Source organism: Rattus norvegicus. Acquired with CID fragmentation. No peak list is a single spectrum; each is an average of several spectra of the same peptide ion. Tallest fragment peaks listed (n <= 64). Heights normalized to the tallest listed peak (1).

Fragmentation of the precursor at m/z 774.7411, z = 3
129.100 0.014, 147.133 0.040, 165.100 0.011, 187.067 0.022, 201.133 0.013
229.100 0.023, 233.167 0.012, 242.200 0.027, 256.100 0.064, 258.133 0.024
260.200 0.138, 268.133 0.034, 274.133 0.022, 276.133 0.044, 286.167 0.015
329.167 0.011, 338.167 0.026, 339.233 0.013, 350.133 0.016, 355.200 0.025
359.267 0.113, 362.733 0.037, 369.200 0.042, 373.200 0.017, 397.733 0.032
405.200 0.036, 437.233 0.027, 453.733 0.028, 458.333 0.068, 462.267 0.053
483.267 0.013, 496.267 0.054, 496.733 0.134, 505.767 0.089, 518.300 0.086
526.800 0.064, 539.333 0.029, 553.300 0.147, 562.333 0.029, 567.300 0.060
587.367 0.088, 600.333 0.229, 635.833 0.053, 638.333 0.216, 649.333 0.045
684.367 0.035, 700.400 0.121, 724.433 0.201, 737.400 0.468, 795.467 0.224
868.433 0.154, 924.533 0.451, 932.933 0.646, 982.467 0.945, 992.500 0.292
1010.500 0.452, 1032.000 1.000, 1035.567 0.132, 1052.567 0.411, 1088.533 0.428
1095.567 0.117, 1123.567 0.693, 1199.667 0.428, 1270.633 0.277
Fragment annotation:
y2 260.200
y3 359.267
y4 458.333
y5 587.367
y6 724.433
y6^2+ 362.733
y7 795.467
y8 924.533
y9 1052.567
y9^2+ 526.800
y10 1199.667
y10^2+ 600.333
y12^2+ 700.400
b2 268.133
b4 496.267
b5 567.300
b6 638.333
b7 737.400
b7^2+ 369.200
b10 1010.500
b10^2+ 505.767
b11 1123.567
b12 1270.633
b12^2+ 635.833
b16^2+ 868.433
b17^2+ 932.933
b18^2+ 982.467
b19^2+ 1032.000
b20^2+ 1088.533
y1-H2O 129.100
y9-NH3 1035.567
y9-NH3^2+ 518.300
b9-NH3^2+ 453.733
b10-H2O 992.500
b10-H2O^2+ 496.733
b11-H2O^2+ 553.300
internal FQ 276.133
Putative peptide: Q[-17.0265]RVEAAVGESLFQEAHEVVLK - near certain
Modified residues: cyclisation to pyroglutamate on Q1; Theoretical neutral mass: 2321.2016 Da; Share of listed intensity explained: 92%; Residues the ladder does not order: Q1-R2, V3-E4, G8-E9